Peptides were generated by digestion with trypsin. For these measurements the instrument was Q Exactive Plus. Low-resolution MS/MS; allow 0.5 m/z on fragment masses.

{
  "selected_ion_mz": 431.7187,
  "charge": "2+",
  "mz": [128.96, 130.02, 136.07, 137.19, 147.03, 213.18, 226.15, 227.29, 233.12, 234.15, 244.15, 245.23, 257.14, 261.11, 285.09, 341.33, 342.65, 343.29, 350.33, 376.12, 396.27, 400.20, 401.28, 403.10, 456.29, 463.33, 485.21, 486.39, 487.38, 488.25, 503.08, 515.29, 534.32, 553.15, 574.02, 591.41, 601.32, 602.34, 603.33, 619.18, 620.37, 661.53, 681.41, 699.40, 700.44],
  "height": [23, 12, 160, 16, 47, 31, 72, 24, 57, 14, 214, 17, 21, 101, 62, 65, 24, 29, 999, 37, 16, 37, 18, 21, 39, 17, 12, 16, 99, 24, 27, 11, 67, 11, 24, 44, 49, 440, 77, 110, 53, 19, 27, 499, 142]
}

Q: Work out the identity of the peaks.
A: 147.03 = y1 | 226.15 = y2-H2O | 233.12 = a2 | 244.15 = y2 | 261.11 = b2 | 343.29 = y3 | 350.33 = y7²⁺ | 376.12 = b3 | 400.20 = y4 | 487.38 = y5 | 488.25 = y5+i | 601.32 = b6-H2O | 602.34 = y6 | 603.33 = y6+i | 619.18 = b6 | 620.37 = b6+i | 681.41 = y7-H2O | 699.40 = y7 | 700.44 = y7+i

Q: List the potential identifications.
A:
1) YPDSGVPK, near certain

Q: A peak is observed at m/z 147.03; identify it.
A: m/z 147.03 is due to y1, that is, the last residue (K), charge 1+.

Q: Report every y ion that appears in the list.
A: y1, y2, y3, y4, y5, y6 and y7.